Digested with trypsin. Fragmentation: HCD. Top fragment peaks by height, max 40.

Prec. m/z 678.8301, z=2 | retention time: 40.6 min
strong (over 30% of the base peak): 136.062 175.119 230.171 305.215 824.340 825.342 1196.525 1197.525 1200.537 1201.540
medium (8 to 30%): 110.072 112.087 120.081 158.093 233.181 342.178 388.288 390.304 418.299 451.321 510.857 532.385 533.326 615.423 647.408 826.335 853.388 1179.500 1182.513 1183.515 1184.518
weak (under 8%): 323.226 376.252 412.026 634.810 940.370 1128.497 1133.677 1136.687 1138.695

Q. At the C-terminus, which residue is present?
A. That is arginine (R).

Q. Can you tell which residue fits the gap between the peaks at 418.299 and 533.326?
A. It works out to 115.027, which fits aspartate (D) (residue mass 115.027).

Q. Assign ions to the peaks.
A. y(1) 175.119, y(6) 824.340, b(1) 418.299, b(2) 533.326, b(4) 853.388, y(1)-NH3 158.093, a(1) 390.304, R-NH3 immonium 112.087, tag ion 305.215

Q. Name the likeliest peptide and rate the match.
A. (tmtpro)-LDC(cam)C(cam)LSER
Est. probability: 98%

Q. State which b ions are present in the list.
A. b1, b2 and b4.

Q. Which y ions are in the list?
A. y1 and y6.

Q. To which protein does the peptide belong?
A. WD repeat domain-containing protein 83 (WDR83, Q9BRX9, Homo sapiens), residues 239 to 246.